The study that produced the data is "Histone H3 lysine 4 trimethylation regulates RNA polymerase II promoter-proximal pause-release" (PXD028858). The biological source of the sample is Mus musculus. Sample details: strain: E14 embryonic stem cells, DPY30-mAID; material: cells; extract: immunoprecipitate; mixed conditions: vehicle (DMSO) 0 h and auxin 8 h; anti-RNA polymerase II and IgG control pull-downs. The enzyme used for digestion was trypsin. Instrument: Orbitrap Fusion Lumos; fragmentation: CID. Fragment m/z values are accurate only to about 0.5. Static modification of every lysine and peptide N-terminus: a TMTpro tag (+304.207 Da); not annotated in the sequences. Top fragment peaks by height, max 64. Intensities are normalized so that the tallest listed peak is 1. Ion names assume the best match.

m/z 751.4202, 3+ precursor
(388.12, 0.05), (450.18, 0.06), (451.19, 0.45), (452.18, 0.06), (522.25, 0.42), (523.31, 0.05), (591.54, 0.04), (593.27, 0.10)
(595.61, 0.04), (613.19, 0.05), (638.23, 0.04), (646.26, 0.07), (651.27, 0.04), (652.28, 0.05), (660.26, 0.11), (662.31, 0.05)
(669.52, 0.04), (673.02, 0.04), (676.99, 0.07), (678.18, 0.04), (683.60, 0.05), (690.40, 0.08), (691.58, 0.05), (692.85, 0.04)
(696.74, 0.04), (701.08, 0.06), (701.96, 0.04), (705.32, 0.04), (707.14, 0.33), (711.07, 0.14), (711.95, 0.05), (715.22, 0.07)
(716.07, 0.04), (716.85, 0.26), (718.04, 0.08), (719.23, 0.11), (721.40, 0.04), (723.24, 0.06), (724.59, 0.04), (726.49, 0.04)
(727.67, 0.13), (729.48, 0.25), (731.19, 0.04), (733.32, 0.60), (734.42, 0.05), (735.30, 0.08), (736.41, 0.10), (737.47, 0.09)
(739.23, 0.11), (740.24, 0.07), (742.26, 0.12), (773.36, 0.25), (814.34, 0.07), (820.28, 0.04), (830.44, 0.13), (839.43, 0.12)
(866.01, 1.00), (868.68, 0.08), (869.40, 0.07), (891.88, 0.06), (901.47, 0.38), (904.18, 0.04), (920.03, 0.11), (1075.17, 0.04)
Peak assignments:
y1 +K	451.19
y2 +A	522.25
y4 +AN	707.14
y5 +I	820.28
b10^2	716.85
b11^2 +I	773.36
b13^2 +AN	866.01
b9^2 or b3-18	660.26
b14^2 or y14^2	901.47
y2 13C	523.31
Proposed sequence: M(+15.99)EPSSLPQEIIANAK 0.90; or M(+15.99)EPSSLPQEIINAAK 0.05
These differ by one swap of neighbours.
Modifications: oxidation on M1; Elemental formula: C86[13C]14H168N20[15N]4O31S; Theoretical neutral mass: 2251.2379 Da; Matched intensity: 43%; Bonds covered: 4 of 14; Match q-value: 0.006; Stretches of unproven order: M1-I10, A12-N13